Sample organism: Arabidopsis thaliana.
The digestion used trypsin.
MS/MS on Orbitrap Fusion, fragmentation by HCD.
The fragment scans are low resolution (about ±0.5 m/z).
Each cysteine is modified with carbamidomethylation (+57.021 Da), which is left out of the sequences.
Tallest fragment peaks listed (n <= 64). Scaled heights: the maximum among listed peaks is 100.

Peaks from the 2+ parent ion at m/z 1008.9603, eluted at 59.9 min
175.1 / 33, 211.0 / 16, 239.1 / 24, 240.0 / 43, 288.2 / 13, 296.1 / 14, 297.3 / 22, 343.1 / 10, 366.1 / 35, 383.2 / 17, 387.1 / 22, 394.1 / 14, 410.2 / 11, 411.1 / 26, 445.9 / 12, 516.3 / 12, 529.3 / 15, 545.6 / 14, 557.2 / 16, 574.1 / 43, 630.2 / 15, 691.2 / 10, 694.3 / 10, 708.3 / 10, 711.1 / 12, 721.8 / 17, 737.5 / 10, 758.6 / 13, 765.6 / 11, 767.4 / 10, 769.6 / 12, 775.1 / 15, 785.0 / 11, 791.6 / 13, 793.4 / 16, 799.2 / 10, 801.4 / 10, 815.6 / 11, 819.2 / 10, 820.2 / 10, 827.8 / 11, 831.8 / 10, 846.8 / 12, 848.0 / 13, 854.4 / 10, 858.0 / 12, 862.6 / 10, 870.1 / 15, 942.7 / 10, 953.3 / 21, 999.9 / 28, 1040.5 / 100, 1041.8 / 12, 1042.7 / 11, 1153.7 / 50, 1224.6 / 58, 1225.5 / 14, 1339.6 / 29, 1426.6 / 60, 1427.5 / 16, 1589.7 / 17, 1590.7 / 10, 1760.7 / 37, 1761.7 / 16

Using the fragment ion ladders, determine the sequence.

The precursor at m/z 1008.9603, charge 2+, has a neutral mass of 2015.906 Da.

Reading the y ions from the C-terminus, with water plus a proton (19.018) as the start:
y1 175.1: +156.1 = R
y2 288.2: +113.1 = L/I
y3 387.1: +98.9 = V
y4 516.3: +129.2 = E
y5 630.2: +113.9 = N
y6 793.4: +163.2 = Y
y7 953.3: +159.9 = C(+57.02)
y8 1040.5: +87.2 = S
y9 1153.7: +113.2 = L/I
y10 1224.6: +70.9 = A
y11 1339.6: +115.0 = D
y12 1426.6: +87.0 = S
y13 1589.7: +163.1 = Y
y15 1760.7: +171.0 = a gap that fits G + N (order open)
From: last y ion; to: whole peptide (MH+); difference: 256.2 = a mass that would fit K/Q + K/Q

Combined: [256.2][171.0]YSDALSCYNEVLR. These steps give only the mass of each gap. I and L are not distinguished.

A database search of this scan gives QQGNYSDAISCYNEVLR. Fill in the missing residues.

Gap 256.2 -> QQ (256.117)
Gap 171.0 -> GN (171.064)
Total: 2015.901 Da calculated, 2015.906 Da from the precursor.

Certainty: near certain, 99%
Fragment assignments: y1 at 175.1, y2 at 288.2, y3 at 387.1, y4 at 516.3, y5 at 630.2, y6 at 793.4, y7 at 953.3, y8 at 1040.5, y9 at 1153.7, y10 at 1224.6, y11 at 1339.6, y12 at 1426.6, y13 at 1589.7, y15 at 1760.7, b2-H2O at 239.1, b2-NH3 at 240.0, b3-H2O at 296.1, b4-H2O at 410.2, b4-NH3 at 411.1, b5-NH3 at 574.1, p-H2O++ at 999.9, y10 isotope at 1225.5, y12 isotope at 1427.5, y13 isotope at 1590.7, y15 isotope at 1761.7